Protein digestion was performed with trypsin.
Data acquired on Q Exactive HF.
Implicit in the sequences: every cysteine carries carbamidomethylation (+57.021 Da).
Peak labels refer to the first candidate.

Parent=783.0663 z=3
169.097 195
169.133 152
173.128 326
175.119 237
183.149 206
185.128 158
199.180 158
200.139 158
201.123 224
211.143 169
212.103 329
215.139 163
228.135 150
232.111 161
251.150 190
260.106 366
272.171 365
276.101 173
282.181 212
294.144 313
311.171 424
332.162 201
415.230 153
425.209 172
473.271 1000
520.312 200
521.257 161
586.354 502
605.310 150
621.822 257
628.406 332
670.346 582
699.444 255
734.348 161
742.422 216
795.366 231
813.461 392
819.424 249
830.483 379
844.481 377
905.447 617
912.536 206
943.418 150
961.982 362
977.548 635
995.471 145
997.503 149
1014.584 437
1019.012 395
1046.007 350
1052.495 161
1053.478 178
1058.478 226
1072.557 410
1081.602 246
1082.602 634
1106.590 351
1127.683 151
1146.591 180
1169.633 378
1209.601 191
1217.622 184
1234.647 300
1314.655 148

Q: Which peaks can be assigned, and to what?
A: 175.119: y1; 212.103: b2; 272.171: y2; 294.144: b3-17; 311.171: b3; 425.209: b4; 605.310: y11(2+); 742.422: y7; 813.461: y8; 819.424: y15(2+); 905.447: y17(2+); 961.982: y18(2+); 1019.012: y19(2+); 1072.557: y10

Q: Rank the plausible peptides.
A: {"NPVNIGDSIDLHCVASGIVNPR": 0.99}